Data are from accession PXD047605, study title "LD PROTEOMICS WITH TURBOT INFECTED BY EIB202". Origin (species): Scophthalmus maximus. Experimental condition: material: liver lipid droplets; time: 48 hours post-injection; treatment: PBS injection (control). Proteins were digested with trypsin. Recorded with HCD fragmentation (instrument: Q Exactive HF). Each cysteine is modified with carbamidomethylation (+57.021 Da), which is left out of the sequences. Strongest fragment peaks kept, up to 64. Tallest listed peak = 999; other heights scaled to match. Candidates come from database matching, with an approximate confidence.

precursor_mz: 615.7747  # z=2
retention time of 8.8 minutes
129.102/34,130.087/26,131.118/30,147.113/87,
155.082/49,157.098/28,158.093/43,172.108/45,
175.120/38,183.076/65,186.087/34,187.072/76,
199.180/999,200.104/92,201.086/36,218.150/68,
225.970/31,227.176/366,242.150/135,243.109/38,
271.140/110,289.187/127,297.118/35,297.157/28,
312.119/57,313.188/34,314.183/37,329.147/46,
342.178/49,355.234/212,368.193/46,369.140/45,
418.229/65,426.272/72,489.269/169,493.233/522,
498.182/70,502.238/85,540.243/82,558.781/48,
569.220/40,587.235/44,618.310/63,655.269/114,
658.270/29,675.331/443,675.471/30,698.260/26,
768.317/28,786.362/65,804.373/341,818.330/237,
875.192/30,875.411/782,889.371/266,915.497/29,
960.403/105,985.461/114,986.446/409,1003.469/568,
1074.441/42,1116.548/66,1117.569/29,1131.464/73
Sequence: VGNAAYDSYDR [good, 90%]
Mods: none; Elemental formula: C52H75N15O20; Error: +2.9 ppm; Bonds covered: 8 of 10; Observed mass: 1229.535 Da; Order not fixed by the main ion series: S8-D10
Assignments:
- 129.102: a2
- 157.098: b2
- 158.093: y1-17
- 175.120: y1
- 271.140: b3
- 314.183: a4
- 342.178: b4
- 540.243: y4
- 655.269: y5
- 818.330: y6
- 889.371: y7
- 960.403: y8
- 1074.441: y9
- 1131.464: y10
Likely also present: IIQAEGEAEAAK, 2+, precursor 615.32. Ions: y1 147.113, y2 218.150, b2 227.176, y3 289.187, b3 355.234, y4 418.229, b4 426.272, y5 489.269, y6 618.310, y7 675.331, y8 804.373, y9 875.411, y10 1003.469, y11 1116.548